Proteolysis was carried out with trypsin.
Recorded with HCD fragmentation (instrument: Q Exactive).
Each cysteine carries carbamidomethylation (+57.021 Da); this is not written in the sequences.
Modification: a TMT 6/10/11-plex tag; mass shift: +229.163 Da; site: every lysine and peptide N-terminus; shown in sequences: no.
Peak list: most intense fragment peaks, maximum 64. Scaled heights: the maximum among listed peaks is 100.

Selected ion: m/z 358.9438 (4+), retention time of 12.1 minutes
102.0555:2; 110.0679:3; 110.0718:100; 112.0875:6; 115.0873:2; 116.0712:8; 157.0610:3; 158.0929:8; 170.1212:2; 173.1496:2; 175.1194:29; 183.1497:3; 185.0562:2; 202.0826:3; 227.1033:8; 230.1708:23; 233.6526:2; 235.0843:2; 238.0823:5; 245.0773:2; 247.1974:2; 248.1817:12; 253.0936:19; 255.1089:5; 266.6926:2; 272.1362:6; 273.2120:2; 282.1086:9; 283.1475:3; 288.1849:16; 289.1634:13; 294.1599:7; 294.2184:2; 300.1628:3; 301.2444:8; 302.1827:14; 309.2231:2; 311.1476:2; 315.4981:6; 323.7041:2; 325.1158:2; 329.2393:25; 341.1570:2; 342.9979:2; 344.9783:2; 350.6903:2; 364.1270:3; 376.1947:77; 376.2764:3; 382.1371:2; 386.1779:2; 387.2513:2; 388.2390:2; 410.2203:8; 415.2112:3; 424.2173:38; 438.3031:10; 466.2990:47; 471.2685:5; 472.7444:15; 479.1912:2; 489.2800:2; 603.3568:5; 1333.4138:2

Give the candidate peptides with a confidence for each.
VHHDEPLSNR
Estimated confidence: near certain, 99%
Next best: none found

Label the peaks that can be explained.
102.0555 is imm(E); 110.0718 is imm(H); 112.0875 is imm(R-NH3); 158.0929 is y1-NH3; 175.1194 is y1; 202.0826 is int. SN; 227.1033 is int. EP; 230.1708 is cleaved tag; 233.6526 is b2++; 245.0773 is int. DE; 253.0936 is int. HD; 272.1362 is y2-NH3; 283.1475 is b5+++; 289.1634 is y2; 301.2444 is a1; 302.1827 is b3++; 315.4981 is b6+++; 329.2393 is b1; 350.6903 is b4-H2O++; 364.1270 is int. HDE-H2O; 376.1947 is y3; 382.1371 is int. HDE; 415.2112 is b5-H2O++; 424.2173 is b5++; 438.3031 is a2; 466.2990 is b2; 471.2685 is y4-H2O; 472.7444 is b6++; 479.1912 is int. HDEP; 489.2800 is y4; 603.3568 is b3

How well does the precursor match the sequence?
The deviation from the calculated m/z of 358.9428 is +2.7 ppm.